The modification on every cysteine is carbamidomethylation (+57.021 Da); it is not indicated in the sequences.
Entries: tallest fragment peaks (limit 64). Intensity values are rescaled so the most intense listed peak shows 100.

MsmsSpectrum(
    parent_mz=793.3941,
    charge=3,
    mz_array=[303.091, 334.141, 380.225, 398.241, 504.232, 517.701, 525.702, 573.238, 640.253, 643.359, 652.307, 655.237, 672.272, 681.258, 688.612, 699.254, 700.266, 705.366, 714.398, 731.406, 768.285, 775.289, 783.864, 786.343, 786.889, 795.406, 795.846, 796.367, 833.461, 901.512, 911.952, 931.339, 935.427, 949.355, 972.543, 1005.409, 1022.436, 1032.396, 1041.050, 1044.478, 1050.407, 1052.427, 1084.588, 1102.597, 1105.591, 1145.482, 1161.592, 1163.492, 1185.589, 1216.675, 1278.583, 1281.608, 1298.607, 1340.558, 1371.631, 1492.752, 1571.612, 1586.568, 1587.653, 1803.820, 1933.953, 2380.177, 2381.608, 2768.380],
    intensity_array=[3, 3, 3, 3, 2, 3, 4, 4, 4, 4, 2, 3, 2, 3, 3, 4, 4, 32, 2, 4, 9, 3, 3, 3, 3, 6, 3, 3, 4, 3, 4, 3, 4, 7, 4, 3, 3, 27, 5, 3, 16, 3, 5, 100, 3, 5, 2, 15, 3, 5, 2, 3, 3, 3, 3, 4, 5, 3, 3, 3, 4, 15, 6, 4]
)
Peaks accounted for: 705.366 y6, 833.461 y7, 1102.597 y10, 1041.050 y18++, 949.355 b7, 1050.407 b8, 525.702 b8++, 1163.492 b9, 1084.588 y10-H2O, 681.258 b5-H2O, 768.285 b6-H2O, 1032.396 b8-H2O, 1145.482 b9-H2O, 573.238 b9-H2O++, 398.241 internal PATK
Best hit: HCNTWSYTLIPATKPGQFTR (highly likely)
Modified residues: only the fixed ones
Calculated mass: 2377.1637 Da
Error: -1.4 ppm
Explained intensity: 58%
Taxon: Mus musculus
Measured neutral mass: 2377.160 Da
Order taken from the database: H1-C2, N3-Y7, P11-T13, P15-R20

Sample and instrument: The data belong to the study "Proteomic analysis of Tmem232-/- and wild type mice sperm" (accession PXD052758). Species of origin: Mus musculus. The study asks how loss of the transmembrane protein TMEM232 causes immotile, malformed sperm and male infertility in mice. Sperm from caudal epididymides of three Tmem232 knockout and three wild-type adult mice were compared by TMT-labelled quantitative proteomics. Recorded for this sample: material: sperm from caudal epididymis; time: 8 weeks old; multiplexed genotypes: Tmem232 knockout and wild type. The digesting enzyme was trypsin. Source instrument: timsTOF Pro. The software merged each recognised isotope cluster into one peak at charge 1.